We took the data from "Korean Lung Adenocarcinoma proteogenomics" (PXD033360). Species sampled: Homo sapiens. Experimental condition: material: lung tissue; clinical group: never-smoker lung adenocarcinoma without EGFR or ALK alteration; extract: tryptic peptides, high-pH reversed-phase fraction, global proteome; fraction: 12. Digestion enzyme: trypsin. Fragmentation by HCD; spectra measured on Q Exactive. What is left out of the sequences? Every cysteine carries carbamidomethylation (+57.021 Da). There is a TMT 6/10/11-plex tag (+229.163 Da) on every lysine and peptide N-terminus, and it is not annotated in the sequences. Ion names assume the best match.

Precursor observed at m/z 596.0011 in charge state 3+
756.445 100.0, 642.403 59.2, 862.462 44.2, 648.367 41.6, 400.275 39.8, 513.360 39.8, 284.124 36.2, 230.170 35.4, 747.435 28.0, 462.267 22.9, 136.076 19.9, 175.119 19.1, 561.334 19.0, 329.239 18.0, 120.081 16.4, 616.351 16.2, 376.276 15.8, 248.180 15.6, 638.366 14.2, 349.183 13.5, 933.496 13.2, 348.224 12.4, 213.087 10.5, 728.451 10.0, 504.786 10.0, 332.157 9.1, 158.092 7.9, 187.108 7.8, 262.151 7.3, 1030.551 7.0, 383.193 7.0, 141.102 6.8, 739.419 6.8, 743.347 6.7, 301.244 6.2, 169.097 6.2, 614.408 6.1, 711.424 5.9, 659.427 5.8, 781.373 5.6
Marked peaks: {"175.12": "y1", "262.15": "y2", "349.18": "y3", "462.27": "y4", "561.33": "y5", "648.37": "y6", "747.44": "y7", "862.46": "y8", "933.50": "y9", "1030.55": "y10", "329.24": "b1", "400.28": "b2", "513.36": "b3", "642.40": "b4", "756.45": "b5", "158.09": "y1-NH3", "332.16": "y3-NH3", "739.42": "b5-NH3", "301.24": "a1", "614.41": "a4", "728.45": "a5", "141.10": "internal-PA-CO", "169.10": "internal-PA", "187.11": "internal-VS", "284.12": "internal-PAD", "383.19": "internal-PADV", "230.17": "whole tag"}
Best candidate: VAIENPADVSVISSR (0.99)
Calculated mass: 1784.9835 Da
Precursor error: -1.1 ppm
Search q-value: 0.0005
Order taken from the database: none